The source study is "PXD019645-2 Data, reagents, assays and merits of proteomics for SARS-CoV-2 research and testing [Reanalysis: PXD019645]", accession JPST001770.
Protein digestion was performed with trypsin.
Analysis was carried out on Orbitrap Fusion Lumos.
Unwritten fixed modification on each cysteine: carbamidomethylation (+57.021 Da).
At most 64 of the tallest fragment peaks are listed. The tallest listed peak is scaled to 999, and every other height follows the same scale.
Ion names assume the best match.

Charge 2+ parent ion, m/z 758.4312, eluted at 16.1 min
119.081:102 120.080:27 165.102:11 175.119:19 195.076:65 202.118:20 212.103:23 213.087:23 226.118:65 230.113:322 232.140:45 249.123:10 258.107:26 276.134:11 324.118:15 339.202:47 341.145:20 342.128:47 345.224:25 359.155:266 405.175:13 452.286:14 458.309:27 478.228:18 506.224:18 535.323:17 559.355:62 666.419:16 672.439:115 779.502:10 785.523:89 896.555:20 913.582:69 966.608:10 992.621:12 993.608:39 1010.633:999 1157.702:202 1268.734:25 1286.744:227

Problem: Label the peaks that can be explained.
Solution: 1010.633 is y9, 230.113 is b2, 359.155 is b3, 1286.744 is y11, 1157.702 is y10, 672.439 is y6, 785.523 is y7, 913.582 is y8, 226.118 is PQ internal, 559.355 is y5, 339.202 is PQI internal, 342.128 is b3-NH3, 232.140 is y2, 993.608 is y9-NH3, 458.309 is y4, 120.080 is imm(F), 258.107 is QE internal, 345.224 is y3, 1268.734 is y11-H2O, 212.103 is b2-H2O, 213.087 is b2-NH3, 202.118 is a2, 341.145 is b3-H2O, 896.555 is y8-NH3, 175.119 is y1, 478.228 is a4, 506.224 is b4, 666.419 is PQILTL internal, 452.286 is PQIL internal, 405.175 is QEF internal, 992.621 is y9-H2O

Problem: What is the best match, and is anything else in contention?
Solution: TQEFPQILTLIGR
Match confidence: 0.99

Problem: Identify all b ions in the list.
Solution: b2, b3 and b4.

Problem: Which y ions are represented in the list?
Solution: y1, y2, y3, y4, y5, y6, y7, y8, y9, y10 and y11.